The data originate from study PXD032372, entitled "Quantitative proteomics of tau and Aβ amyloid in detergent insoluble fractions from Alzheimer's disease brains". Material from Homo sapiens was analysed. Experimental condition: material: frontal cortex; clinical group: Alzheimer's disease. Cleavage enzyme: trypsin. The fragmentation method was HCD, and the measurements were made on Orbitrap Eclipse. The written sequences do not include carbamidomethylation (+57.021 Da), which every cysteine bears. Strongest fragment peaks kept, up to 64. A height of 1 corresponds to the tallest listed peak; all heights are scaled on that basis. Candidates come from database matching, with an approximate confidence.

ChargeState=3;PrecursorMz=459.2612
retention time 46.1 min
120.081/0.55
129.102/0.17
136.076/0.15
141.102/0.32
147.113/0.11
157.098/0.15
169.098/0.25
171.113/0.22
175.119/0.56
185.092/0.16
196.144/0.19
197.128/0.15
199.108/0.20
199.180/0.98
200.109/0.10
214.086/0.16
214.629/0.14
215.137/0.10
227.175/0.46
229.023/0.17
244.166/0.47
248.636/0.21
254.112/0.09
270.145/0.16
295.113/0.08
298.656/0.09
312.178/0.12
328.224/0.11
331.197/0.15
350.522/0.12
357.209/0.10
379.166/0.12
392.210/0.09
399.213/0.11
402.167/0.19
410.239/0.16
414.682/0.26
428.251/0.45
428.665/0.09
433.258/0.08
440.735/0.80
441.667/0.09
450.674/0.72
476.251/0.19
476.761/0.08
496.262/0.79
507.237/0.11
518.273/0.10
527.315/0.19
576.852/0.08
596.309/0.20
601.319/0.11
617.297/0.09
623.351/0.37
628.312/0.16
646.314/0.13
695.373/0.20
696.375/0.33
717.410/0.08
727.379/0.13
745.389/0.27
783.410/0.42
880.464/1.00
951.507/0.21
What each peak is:
175.119	y1
399.213	y3
200.109	y3^2
496.262	y4
248.636	y4^2
696.375	y6
783.410	y7
392.210	y7^2
880.464	y8
440.735	y8^2
951.507	y9
476.251	y9^2
227.175	b2
328.224	b3
199.180	a2
141.102	internal-PA-28
157.098	internal-PS-28
169.098	internal-PA
171.113	internal-TP-28
185.092	internal-PS
197.128	internal-IT-18
199.108	internal-TP
215.137	internal-IT
270.145	internal-TPA
Candidate: LITPAPSSLPHSR 99%
Modified residues: none
Matched intensity: 52%
Backbone bonds with an ion: 9 of 12
Source protein: Sorbin and SH3 domain-containing protein 1 (SORBS1, Q9BX66)
Position in protein: 962-974
Protein's organism: Homo sapiens